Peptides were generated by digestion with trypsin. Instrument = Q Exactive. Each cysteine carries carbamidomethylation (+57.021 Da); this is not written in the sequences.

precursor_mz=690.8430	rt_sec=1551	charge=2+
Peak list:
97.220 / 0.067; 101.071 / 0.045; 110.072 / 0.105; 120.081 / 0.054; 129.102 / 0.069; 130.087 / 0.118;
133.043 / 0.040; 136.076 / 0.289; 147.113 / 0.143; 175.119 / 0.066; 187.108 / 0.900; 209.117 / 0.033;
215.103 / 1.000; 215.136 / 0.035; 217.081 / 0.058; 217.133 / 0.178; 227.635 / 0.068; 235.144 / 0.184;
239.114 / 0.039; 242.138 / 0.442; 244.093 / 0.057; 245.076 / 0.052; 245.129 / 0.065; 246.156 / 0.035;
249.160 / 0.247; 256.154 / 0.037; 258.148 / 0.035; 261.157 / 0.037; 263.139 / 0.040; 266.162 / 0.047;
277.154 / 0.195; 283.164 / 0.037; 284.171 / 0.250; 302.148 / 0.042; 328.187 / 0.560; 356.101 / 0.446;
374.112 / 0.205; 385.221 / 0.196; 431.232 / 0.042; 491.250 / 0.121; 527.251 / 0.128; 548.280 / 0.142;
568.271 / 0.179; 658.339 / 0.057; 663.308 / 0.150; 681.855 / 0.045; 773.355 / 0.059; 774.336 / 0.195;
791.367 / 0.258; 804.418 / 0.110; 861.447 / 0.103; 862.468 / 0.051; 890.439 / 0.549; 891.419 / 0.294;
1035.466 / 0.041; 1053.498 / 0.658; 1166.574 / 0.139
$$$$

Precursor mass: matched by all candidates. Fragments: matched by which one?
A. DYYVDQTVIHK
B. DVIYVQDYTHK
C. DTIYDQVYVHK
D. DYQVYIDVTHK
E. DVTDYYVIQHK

(B)

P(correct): 0.99
Fragment assignments: 147.113 = y1 +K; 284.171 = y2 +H; 385.221 = y3 +T; 548.280 = y4 +Y; 663.308 = y5 +D; 791.367 = y6 +Q; 890.439 = y7 +V; 1053.498 = y8 +Y; 527.251 = y8 2+; 1166.574 = y9 +I; 215.103 = b2 +DV; 328.187 = b3 +I; 491.250 = b4 +Y; 129.102 = y1-H2O; 130.087 = y1-NH3; 266.162 = y2-H2O; 773.355 = y6-H2O; 774.336 = y6-NH3; 187.108 = a2; 235.144 = internal-YV-CO; 239.114 = internal-TH; 244.093 = internal-QD; 249.160 = internal-IY-CO; 263.139 = internal-YV; 277.154 = internal-IY; 101.071 = imm Q; 110.072 = imm H; 136.076 = imm Y